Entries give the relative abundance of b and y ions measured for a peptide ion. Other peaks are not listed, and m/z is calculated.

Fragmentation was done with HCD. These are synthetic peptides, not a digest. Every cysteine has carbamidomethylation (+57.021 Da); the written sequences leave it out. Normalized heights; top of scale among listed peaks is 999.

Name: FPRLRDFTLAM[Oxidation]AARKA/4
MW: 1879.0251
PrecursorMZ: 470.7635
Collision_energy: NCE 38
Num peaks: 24
218.150 90 y2
223.148 30 y4^2
258.666 80 y5^2
262.485 20 b6^3
332.184 60 y6^2
335.711 110 b5^2
367.703 20 y7^2
374.251 160 y3
393.224 549 b6^2
401.230 20 b3
424.245 20 y8^2
445.288 639 y4
466.759 150 b7^2
514.314 10 b4
516.325 979 y5
517.283 969 b8^2
545.975 20 y14^3
573.825 999 b9^2
609.343 949 b10^2
663.361 140 y6
670.415 200 b5
682.861 40 b11^2
734.398 50 y7
1033.558 10 b8

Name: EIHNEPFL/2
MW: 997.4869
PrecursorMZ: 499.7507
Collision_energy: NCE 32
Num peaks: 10
132.102 749 y1
279.170 240 y2
312.143 50 b5^2
360.669 220 b6^2
376.223 80 y3
380.193 410 b3
494.236 290 b4
623.278 999 b5
720.331 310 b6
867.400 270 b7

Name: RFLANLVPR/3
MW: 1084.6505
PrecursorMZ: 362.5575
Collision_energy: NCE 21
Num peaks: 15
136.589 20 y2^2
175.119 110 y1
186.124 20 y3^2
244.653 20 b4^2
272.172 999 y2
301.674 20 b5^2
304.177 40 b2
358.216 30 b6^2
371.240 340 y3
417.261 230 b3
484.324 170 y4
488.298 250 b4
598.367 90 y5
602.341 549 b5
715.425 300 b6

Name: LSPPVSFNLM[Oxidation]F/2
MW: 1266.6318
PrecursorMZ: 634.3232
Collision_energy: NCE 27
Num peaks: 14
166.086 999 y1
201.123 230 b2
313.122 649 y2
426.206 160 y3
494.297 140 b5
540.249 90 y4
581.329 110 b6
728.398 150 b7
774.349 140 y6
842.441 190 b8
955.525 220 b9
970.470 100 y8
1067.523 150 y9
1102.560 130 b10

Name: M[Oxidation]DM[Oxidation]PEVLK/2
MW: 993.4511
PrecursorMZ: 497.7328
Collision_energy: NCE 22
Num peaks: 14
147.113 420 y1
260.197 440 y2
263.070 390 b2
359.265 130 y3
366.702 90 y6^2
410.105 420 b3
424.215 80 y7^2
488.308 20 y4
585.361 999 y5
636.200 90 b5
732.396 509 y6
735.269 280 b6
847.423 250 y7
848.353 240 b7